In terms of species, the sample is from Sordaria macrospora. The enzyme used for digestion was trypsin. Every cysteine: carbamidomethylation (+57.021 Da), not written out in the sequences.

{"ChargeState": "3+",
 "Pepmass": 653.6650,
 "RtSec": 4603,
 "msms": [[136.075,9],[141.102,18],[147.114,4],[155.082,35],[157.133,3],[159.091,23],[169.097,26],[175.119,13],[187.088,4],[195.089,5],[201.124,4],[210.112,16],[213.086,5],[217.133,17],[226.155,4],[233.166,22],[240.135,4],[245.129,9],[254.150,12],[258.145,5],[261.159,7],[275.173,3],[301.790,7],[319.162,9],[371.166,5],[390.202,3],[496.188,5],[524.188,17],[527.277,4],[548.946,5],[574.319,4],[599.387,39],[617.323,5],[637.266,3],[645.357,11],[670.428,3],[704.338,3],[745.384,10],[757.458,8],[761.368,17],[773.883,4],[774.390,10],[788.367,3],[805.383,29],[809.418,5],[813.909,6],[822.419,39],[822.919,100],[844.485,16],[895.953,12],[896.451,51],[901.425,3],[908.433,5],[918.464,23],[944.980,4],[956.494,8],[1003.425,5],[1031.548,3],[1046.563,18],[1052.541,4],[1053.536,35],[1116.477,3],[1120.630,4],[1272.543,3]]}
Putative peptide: APFPTSTDYLSSAPLTLR and a sodium ion in place of a proton (+21.982 Da), position not fixed by the fragments 90%
Species: Sordaria macrospora
Interpreted peaks: {"822.419": "y15++", "599.387": "y5+", "169.097": "b2+", "141.102": "a2+", "844.485": "y8+", "175.119": "y1+", "895.953": "y16++", "136.075": "Y immonium", "757.458": "y7+", "813.909": "y15-NH3++", "773.883": "y14++", "1120.630": "y10+", "670.428": "y6+"}